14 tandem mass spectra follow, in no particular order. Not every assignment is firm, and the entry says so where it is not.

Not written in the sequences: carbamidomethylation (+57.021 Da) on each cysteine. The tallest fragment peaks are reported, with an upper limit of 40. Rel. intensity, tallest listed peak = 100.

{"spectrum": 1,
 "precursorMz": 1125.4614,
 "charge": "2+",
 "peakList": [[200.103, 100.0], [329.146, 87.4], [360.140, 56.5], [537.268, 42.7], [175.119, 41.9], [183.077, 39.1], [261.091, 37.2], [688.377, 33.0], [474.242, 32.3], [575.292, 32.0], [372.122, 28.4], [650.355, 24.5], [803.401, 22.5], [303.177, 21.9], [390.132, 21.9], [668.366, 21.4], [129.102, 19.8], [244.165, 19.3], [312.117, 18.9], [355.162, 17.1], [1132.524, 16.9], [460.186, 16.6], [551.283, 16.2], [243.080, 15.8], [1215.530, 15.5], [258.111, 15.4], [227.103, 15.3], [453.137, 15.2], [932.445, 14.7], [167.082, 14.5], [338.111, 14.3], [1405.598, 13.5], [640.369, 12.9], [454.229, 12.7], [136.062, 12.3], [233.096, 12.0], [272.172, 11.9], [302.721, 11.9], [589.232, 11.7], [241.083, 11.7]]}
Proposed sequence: no confident match

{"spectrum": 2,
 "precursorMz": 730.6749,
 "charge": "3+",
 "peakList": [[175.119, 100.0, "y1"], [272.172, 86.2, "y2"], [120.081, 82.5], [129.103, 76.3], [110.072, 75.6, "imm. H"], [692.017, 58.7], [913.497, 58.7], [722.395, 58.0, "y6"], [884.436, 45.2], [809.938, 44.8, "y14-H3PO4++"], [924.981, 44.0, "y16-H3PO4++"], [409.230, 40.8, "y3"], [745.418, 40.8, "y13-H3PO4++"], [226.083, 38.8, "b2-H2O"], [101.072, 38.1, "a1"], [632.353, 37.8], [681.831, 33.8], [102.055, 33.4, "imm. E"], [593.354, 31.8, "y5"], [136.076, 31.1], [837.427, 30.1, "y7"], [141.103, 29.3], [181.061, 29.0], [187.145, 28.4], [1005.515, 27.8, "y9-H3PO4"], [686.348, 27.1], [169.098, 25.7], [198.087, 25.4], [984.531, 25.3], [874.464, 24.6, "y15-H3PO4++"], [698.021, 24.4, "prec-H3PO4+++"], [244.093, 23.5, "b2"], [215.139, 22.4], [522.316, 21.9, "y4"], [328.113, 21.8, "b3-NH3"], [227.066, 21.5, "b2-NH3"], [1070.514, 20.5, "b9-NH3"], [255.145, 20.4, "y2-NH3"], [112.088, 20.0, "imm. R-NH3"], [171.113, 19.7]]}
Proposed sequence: QDTEETVRKS(ph)VDEALHPR (good, 90%) / QDTEET(ph)VRKSVDEALHPR (speculative, 10%)
PTMs: phosphorylation on S10
Monoisotopic mass: 2189.0114 Da

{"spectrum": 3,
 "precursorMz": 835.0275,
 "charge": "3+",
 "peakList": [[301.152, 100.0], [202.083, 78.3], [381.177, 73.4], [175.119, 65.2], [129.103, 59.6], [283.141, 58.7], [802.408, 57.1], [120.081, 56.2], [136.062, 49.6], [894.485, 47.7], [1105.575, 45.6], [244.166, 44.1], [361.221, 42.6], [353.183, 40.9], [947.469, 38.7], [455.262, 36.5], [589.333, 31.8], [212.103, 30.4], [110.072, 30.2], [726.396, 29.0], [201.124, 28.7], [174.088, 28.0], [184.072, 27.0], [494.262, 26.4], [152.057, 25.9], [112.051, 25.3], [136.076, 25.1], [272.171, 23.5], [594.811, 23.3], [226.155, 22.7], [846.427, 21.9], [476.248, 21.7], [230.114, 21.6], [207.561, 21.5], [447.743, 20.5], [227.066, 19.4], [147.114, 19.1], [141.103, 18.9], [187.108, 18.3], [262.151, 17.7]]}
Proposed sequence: no peptide assigned

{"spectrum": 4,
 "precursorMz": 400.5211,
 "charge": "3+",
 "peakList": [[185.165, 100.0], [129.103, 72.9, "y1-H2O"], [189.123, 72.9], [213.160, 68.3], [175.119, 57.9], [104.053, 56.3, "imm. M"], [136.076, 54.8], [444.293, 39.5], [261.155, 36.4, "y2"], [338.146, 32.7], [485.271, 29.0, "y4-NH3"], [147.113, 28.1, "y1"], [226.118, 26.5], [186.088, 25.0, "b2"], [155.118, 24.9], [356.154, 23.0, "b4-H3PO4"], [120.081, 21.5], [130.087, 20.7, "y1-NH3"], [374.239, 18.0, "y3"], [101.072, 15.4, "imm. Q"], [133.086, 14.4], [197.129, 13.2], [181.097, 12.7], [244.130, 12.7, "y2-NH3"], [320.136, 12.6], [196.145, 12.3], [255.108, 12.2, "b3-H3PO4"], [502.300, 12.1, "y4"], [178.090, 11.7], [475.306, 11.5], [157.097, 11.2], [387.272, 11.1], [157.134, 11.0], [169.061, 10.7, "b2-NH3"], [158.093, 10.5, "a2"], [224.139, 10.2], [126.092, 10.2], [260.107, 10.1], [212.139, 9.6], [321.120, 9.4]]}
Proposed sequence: ANS(ph)TIMQLNK (fair, 75%) / ANST(ph)IMQLNK (speculative, 25%)

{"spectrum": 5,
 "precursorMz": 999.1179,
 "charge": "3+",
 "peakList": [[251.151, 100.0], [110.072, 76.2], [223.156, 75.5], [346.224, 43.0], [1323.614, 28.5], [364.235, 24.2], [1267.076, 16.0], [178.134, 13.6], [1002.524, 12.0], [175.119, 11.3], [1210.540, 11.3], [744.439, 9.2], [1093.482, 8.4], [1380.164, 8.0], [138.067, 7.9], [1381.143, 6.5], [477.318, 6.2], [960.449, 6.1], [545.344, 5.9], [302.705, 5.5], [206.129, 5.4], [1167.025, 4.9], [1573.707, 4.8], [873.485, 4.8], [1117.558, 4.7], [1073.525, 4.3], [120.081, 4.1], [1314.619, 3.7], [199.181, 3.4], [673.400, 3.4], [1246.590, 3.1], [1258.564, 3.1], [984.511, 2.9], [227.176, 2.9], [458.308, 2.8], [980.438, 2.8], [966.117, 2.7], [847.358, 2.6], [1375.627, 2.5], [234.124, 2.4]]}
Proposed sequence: no confident match

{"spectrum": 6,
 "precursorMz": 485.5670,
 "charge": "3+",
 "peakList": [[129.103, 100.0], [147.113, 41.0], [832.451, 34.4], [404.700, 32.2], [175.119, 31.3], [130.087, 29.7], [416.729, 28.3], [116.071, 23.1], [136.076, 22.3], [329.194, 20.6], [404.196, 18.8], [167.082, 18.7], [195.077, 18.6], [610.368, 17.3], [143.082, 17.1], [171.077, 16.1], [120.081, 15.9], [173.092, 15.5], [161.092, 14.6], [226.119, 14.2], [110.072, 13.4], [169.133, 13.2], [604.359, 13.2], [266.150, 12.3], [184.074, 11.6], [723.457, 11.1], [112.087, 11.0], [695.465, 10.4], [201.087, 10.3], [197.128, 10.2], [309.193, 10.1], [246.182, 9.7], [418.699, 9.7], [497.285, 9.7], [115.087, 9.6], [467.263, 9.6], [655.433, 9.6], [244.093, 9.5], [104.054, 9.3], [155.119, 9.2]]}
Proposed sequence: not identified

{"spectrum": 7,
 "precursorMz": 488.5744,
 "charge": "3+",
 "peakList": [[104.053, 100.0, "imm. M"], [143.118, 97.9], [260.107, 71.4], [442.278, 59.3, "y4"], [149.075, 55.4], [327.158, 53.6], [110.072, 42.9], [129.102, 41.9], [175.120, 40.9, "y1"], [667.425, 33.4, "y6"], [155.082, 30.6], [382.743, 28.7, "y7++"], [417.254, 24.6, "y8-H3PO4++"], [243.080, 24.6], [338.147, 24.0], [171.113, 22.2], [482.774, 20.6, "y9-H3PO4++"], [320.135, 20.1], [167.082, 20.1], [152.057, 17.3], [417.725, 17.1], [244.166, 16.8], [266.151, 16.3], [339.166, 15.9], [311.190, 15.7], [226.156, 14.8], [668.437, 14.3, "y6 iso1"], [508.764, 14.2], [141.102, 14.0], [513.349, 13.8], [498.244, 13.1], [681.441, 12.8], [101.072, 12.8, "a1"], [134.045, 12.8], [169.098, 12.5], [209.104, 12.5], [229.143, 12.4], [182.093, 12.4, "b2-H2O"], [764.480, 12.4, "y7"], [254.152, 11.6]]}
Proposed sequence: QATTMS(ph)PPKPAVR (firm, 98%)
PTMs: phosphorylation on S6
Monoisotopic mass: 1462.7004 Da

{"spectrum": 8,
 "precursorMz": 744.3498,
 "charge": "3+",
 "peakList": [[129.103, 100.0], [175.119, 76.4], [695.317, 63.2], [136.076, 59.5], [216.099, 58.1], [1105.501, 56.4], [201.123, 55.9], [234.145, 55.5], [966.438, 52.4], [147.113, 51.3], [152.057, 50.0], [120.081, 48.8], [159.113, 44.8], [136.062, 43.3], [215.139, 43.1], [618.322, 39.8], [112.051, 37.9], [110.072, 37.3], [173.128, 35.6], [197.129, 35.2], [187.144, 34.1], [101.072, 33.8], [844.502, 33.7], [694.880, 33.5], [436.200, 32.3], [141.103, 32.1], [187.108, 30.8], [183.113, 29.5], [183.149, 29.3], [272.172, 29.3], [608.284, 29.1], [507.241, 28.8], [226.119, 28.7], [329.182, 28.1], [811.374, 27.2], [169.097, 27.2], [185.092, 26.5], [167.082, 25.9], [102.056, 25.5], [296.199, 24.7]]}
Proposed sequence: not identified

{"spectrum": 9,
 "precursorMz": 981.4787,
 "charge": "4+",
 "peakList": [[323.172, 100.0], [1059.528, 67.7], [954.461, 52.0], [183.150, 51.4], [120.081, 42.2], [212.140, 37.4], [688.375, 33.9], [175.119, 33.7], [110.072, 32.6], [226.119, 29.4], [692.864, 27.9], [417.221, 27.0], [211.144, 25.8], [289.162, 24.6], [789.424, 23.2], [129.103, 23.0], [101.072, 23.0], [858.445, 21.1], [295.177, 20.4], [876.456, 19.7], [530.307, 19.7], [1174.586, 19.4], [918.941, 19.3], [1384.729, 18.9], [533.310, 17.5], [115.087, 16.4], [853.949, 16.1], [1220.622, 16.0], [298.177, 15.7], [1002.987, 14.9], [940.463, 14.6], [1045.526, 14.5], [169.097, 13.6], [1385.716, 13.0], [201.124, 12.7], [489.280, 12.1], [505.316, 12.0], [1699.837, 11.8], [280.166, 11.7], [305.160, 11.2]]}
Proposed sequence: no peptide assigned

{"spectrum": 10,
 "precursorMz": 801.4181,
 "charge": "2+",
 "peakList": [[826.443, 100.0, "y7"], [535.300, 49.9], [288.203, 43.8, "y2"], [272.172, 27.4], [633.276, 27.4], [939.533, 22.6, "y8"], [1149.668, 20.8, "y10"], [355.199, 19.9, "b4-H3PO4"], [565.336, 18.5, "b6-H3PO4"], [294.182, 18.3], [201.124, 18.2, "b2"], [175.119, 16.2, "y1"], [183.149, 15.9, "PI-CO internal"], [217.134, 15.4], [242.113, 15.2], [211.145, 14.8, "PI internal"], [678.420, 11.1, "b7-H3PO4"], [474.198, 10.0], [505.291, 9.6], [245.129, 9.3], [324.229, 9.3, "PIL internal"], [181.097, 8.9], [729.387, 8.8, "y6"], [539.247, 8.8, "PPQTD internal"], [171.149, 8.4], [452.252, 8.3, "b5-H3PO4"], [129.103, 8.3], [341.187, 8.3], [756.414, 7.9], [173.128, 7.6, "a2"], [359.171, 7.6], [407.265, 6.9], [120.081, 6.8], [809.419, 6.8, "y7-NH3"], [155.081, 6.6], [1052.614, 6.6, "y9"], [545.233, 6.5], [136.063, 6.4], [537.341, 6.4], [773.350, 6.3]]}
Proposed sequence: LSAT(ph)PILPPQTDLR (firm, 98%)
PTMs: phosphorylation on T4
Monoisotopic mass: 1600.8226 Da

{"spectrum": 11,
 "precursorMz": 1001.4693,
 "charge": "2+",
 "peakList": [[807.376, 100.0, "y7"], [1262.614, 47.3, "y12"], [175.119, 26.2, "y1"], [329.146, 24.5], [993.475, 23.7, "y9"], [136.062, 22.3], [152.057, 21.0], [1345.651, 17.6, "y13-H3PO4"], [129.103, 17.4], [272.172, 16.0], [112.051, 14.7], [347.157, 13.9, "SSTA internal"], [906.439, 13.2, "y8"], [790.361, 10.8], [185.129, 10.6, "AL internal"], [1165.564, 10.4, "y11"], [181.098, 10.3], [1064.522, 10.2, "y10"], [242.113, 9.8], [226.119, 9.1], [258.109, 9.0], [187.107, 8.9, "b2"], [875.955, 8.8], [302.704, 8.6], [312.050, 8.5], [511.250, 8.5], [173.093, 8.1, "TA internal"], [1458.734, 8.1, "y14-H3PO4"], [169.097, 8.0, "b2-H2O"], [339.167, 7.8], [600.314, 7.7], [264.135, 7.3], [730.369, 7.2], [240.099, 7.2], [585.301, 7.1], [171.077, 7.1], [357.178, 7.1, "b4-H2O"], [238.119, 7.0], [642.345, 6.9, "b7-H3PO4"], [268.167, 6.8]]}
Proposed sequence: VSSTALT(ph)PTASVPSNNYGR (firm, 98%)
PTMs: phosphorylation on T7
Monoisotopic mass: 2000.9204 Da

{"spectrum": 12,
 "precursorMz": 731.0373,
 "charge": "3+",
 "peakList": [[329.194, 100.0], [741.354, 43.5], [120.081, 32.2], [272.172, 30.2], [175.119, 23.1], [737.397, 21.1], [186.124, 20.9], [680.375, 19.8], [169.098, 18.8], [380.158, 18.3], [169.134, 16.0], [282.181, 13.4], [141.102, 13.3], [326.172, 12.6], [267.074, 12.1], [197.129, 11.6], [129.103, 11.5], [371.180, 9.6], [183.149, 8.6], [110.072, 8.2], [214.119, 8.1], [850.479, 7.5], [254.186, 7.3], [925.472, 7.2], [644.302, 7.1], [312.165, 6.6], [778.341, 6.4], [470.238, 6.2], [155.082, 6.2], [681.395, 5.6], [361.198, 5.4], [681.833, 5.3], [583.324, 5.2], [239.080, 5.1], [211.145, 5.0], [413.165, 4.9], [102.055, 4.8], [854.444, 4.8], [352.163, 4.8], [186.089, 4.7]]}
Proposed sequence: unidentified

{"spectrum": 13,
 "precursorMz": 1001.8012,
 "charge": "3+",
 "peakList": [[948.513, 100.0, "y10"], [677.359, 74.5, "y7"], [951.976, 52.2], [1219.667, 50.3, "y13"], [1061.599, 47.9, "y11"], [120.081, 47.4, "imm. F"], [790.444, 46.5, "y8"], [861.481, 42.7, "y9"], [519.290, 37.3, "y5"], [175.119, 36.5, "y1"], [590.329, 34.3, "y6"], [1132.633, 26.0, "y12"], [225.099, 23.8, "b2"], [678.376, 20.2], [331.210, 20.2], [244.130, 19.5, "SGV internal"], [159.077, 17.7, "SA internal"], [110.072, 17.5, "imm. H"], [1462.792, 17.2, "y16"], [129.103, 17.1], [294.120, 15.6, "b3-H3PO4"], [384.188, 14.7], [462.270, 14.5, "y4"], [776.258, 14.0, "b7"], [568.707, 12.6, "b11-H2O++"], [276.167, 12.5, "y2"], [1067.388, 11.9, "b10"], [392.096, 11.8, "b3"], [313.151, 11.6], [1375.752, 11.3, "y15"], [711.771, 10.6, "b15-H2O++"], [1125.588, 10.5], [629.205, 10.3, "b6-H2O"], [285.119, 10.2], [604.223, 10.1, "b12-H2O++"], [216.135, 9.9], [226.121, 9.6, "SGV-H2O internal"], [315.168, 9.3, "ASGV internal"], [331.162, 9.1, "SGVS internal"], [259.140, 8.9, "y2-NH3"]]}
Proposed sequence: SHS(ph)PSAESGFSAASGVSGVSAISAISAGSVTR at M+2 (firm, 98%)
PTMs: phosphorylation on S3
Monoisotopic mass: 3000.3826 Da

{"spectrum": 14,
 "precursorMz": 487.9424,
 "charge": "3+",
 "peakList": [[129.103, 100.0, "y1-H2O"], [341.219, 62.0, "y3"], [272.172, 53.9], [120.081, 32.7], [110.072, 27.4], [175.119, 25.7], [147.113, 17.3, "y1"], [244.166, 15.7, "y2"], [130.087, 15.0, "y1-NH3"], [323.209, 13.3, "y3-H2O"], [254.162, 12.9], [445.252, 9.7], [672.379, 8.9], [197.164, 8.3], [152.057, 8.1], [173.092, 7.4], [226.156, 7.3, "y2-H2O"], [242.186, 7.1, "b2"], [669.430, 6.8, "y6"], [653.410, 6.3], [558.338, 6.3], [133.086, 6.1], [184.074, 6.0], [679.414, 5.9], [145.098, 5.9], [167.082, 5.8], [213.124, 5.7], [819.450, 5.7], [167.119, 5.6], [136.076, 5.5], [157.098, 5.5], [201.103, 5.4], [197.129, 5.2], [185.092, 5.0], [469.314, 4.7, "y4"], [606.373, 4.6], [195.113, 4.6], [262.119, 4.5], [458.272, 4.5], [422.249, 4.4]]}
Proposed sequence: KLTATT(ph)PSLKPPK (fair, 75%) / KLTAT(ph)TPSLKPPK (speculative, 10%) / KLT(ph)ATTPSLKPPK (speculative, 10%) / KLTATTPS(ph)LKPPK (speculative, 5%)

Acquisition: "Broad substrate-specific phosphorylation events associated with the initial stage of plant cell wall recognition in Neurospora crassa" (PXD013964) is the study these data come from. Biological source: Neurospora crassa. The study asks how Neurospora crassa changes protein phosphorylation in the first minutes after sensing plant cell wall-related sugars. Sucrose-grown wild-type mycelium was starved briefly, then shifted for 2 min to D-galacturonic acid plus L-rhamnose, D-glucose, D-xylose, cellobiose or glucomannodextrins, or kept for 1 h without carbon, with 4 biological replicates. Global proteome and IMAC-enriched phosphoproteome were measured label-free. The mass spectrometer was Q Exactive.